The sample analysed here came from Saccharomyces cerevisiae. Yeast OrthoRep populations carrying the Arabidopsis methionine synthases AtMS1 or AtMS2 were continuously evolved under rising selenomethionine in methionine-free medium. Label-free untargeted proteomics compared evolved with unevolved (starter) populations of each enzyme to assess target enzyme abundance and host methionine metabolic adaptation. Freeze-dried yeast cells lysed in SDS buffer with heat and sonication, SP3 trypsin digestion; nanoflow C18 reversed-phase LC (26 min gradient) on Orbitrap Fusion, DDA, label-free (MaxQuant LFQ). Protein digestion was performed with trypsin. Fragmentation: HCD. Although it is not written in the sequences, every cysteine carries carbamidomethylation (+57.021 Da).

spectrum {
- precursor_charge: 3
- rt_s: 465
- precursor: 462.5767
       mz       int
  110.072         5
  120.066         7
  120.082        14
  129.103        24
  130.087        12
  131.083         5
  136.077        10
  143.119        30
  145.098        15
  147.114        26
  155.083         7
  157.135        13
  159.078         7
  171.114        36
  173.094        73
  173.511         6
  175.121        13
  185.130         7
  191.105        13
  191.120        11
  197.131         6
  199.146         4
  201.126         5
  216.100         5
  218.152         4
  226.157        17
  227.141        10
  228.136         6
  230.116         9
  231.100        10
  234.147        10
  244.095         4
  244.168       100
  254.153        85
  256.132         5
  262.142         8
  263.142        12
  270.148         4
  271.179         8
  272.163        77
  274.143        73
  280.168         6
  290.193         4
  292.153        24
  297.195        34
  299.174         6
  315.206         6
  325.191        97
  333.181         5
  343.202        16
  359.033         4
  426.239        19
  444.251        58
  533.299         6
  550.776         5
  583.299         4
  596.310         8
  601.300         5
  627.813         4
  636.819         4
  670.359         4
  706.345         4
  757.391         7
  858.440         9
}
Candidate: IATNQTSHSLADK
Conf.: 90%
Mods: none | Calculated monoisotopic mass: 1384.6947 Da | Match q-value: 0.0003 | Termini: one end was not made by the enzyme
What each peak is: y_1 (147.114), y_1-H2O (129.103), a_2 (157.135), y_1-NH3 (130.087), y_8 (858.440), y_2 (262.142), y_7 (757.391), b_2 (185.130), y_5 (533.299), y_3 (333.181), y_11^2+ (601.300), immonium H (110.072), y_10^2+ (550.776), y_12^2+ (636.819), y_12-H2O^2+ (627.813), y_6 (670.359)